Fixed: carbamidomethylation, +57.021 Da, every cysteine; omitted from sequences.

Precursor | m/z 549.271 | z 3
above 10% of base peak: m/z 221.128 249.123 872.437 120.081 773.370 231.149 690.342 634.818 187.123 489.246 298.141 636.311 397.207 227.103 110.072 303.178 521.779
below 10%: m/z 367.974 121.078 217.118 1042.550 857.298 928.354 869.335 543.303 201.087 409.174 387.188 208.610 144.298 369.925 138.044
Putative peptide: TFEPEAVVHFGEQR
Match confidence: secure
Molecular formula: C74H108N20O23
Calculated monoisotopic mass: 1644.7896 Da
Matched intensity: 73%
Bonds covered: 8 of 13
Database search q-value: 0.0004
Source protein: NAD-dependent epimerase/dehydratase domain-containing protein (LOC112287615, A0A2K1JYE5)
Position in protein: 184-197
Species: Physcomitrium patens
Measured neutral mass: 1644.791 Da
Fragment ions: 303.178 [y2] | 489.246 [y4] | 636.311 [y5] | 773.370 [y6] | 387.188 [y6++] | 872.437 [y7] | 1042.550 [y9] | 521.779 [y9++] | 634.818 [y11++] | 249.123 [b2] | 690.342 [y12-H2O++] | 221.128 [a2] | 201.087 [internal EA] | 227.103 [internal EP] | 298.141 [internal PEA] | 397.207 [internal PEAV] | 110.072 [imm. H] | 120.081 [imm. F]

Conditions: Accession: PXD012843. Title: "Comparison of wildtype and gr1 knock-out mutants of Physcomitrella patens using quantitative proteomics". The sample analysed here came from Physcomitrium patens. Recorded for this sample: material: protonema; treatment: low light; mixed genotypes: wild type background (plastid roGFP2 sensor line) and gr1 knockout. The digest was prepared with trypsin. Run on Q Exactive, fragmented with HCD.